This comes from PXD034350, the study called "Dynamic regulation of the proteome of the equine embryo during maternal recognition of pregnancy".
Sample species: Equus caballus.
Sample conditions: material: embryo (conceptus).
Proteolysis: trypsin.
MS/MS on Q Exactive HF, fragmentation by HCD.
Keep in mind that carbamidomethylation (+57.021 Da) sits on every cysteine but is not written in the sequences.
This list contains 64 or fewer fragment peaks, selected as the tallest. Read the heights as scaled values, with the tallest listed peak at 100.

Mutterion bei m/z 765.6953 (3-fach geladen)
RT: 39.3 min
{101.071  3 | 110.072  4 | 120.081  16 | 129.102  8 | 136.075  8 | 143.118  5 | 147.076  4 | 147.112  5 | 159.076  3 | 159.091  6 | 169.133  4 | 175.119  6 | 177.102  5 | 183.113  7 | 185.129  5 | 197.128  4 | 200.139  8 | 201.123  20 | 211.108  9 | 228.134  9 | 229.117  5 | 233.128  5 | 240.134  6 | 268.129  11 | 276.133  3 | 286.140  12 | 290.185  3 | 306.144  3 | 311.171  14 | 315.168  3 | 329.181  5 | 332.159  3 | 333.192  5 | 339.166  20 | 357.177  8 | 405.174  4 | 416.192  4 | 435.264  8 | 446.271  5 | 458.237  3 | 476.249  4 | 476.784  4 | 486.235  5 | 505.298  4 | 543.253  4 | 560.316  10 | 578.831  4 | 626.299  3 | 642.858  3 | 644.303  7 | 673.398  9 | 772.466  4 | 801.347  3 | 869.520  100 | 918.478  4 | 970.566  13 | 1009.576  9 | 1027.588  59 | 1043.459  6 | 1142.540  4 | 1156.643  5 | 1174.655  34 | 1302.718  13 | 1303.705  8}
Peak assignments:
| m/z | ion |
|---|---|
| 120.081 | imm F |
| 129.102 | y1-H2O |
| 136.075 | imm Y |
| 159.091 | imm W |
| 1043.459 | y9 |
| 147.112 | y1 |
| 197.128 | b2 |
| 169.133 | a2 |
| 110.072 | imm H |
| 1142.540 | y10 |
| 101.071 | imm Q |
Proposed peptide: VPYAVQGDHWVGFDDVESFK (0.60); else something else (0.40)
Neutral mass: 2294.064 Da
Probable co-eluting peptide: EVGAFGTPVINLGTR, 2+, precursor 765.92. Ions: y1 175.119, b2 229.117, b3 286.140, b4 357.177, y4 446.271, y5 560.316, y6 673.398, y7 772.466, y8 869.520, y9 970.566, y10 1027.588, y11 1174.655, y13 1302.718